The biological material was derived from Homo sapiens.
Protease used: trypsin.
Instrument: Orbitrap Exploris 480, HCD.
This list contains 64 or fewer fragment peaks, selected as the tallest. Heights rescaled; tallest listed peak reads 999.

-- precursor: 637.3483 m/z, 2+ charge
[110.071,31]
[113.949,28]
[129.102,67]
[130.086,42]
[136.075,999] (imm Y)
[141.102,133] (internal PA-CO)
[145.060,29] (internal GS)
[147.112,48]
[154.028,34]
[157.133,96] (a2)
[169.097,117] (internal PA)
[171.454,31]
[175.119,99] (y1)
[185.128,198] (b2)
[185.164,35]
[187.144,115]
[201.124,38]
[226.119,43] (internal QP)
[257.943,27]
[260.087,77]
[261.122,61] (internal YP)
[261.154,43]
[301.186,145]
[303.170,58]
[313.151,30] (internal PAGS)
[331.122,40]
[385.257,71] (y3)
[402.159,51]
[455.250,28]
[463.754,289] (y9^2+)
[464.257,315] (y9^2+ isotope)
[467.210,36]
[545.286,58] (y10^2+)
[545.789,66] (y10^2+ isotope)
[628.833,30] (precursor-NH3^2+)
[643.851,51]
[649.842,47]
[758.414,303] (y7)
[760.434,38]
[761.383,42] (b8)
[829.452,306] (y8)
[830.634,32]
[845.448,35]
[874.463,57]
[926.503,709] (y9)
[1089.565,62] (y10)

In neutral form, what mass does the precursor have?
Evaluating 2 × (m/z − 1.00728) gives 1272.682 Da.

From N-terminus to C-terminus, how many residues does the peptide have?
The peptide is 12 residues long.

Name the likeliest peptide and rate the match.
LAYPAGSTQPIR
Estimated confidence: high, 99%

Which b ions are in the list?
b2 and b8.

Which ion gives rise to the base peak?
The ion imm Y gives the peak at m/z 136.075; it corresponds to the immonium ion of tyrosine.